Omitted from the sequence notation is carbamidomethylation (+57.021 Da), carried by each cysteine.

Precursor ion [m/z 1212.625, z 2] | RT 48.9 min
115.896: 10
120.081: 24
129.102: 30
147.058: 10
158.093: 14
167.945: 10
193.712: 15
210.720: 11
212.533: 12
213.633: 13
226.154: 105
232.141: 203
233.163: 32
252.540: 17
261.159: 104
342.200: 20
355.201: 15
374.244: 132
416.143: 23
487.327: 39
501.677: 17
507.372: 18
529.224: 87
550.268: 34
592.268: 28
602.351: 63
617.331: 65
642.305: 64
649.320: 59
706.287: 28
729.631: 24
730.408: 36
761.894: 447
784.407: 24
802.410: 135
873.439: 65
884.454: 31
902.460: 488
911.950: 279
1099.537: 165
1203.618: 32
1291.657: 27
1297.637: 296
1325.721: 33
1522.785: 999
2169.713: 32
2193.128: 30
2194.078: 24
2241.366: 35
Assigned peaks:
| m/z | ion |
|---|---|
| 232.141 | y2 |
| 592.268 | y6 |
| 802.410 | y8 |
| 873.439 | y9 |
| 1099.537 | y11 |
| 1297.637 | y13 |
| 649.320 | y13++ |
| 1522.785 | y15 |
| 761.894 | y15++ |
| 911.950 | y19++ |
| 261.159 | b2 |
| 374.244 | b3 |
| 487.327 | b4 |
| 602.351 | b5 |
| 730.408 | b7 |
| 902.460 | b9 |
| 1325.721 | b13 |
| 2193.128 | b22 |
| 158.093 | y1-NH3 |
| 784.407 | y8-H2O |
| 884.454 | b9-H2O |
| 233.163 | a2 |
| 1203.618 | precursor-H2O++ |
| 226.154 | internal-PK |
| 342.200 | internal-LLD |
| 120.081 | imm F |
Assignment: FLLLDGAGDPKPTPEAPISSADGR (confidence 99%)
Modified residues: none
Elemental formula: C107H170N28O36
Calculated mass: 2423.2333 Da
Cleavages seen: 12 of 23
Protein's organism: Homo sapiens
Neutral mass: 2423.235 Da
Residues the ladder does not order: F1-L2, G6-A7, G8-D9, P10-K11, P12-T13, P14-E15, P17-I18, S19-D22, G23-R24

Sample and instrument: Organism(s): Homo sapiens. The data were collected using HCD fragmentation.